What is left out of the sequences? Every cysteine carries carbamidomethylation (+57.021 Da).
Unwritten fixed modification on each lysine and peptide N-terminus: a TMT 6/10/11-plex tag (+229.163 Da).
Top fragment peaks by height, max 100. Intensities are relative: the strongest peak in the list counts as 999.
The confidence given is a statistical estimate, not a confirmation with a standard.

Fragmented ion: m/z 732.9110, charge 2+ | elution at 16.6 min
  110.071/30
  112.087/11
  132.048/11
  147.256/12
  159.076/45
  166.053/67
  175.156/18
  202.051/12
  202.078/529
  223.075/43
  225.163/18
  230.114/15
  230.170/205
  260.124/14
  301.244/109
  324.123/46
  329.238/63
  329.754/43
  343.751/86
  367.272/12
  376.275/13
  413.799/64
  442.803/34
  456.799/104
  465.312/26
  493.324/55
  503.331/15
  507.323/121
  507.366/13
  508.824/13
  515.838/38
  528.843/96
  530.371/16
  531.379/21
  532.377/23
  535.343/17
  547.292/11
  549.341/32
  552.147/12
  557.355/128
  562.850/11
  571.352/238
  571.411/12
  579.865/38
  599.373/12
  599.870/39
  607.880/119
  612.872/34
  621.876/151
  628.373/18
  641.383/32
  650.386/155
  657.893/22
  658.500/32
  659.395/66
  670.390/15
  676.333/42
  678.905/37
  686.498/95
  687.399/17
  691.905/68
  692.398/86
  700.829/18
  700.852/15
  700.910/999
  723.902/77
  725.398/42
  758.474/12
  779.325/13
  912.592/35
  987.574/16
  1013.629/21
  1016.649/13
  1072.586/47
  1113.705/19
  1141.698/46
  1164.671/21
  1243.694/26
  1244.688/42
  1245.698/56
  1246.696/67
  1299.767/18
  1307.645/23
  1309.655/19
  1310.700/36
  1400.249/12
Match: VKPETQTGM[Oxidation]
Match probability: 0.99
Modified residues: oxidation on M9
Elemental formula: C57[13C]8H111N13[15N]2O20S
Monoisotopic mass: 1463.8060 Da
Matched intensity: 53%
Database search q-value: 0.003
Fragment assignments: 159.076 = y2-CH4SO | 166.053 = y1 | 223.075 = y2 | 230.170 = tag ion | 260.124 = y3-CH4SO | 301.244 = a1 | 324.123 = y3 | 329.238 = b1 | 456.799 = b4 2+ | 507.323 = b5 2+ | 571.352 = b6 2+ | 612.872 = b7-H2O 2+ | 621.876 = b7 2+ | 641.383 = b8-H2O 2+ | 650.386 = b8 2+ | 658.500 = a2 | 686.498 = b2 | 700.910 = prec-CH4SO 2+ | 723.902 = prec-H2O 2+ | 779.325 = y7 | 912.592 = b4 | 1072.586 = y8-CH4SO | 1113.705 = a6 | 1141.698 = b6 | 1299.767 = b8

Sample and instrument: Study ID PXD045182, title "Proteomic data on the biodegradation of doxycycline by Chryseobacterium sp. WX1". Biological source: Chryseobacterium sp. P567. Sample details: strain: WX1; material: cells; time: 24 h; medium: doxycycline degradation medium. Protease: trypsin. Fragmentation was carried out by HCD, with Orbitrap Exploris 480 as the instrument.